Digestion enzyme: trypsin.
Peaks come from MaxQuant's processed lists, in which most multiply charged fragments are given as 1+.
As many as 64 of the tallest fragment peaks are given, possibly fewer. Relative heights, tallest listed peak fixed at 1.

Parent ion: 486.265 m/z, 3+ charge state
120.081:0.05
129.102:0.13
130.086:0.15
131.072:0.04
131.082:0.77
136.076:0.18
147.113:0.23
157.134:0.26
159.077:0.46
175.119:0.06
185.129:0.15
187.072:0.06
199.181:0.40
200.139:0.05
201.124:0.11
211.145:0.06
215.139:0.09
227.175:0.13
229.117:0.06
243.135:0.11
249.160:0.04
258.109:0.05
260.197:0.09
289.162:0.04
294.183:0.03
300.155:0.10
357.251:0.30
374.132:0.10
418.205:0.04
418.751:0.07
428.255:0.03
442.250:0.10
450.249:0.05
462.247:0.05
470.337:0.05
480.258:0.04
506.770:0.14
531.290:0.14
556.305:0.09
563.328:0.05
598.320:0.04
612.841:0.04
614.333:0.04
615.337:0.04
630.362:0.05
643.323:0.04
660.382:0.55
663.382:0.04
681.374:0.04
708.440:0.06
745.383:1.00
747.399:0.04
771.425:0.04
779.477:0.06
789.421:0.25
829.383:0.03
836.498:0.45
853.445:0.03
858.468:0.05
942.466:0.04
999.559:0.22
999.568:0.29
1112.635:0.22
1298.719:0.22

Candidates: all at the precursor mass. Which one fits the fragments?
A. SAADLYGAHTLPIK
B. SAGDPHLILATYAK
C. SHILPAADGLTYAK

Choice A, SAADLYGAHTLPIK.

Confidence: 0.99
Marked peaks: 129.10 y1-H2O, 130.09 y1-NH3, 131.08 a2, 136.08 imm Y, 147.11 y1, 159.08 b2, 187.07 int(AD), 201.12 int(DL-CO), 211.15 int(LP), 215.14 int(TL), 229.12 int(DL), 258.11 int(AAD), 260.20 y2, 300.16 int(ADL), 357.25 y3, 418.75 y8++, 470.34 y4, 480.26 parent-H2O+++, 614.33 y11++, 708.44 y6, 779.48 y7, 836.50 y8, 999.56 y9, 1112.64 y10, 1298.72 y12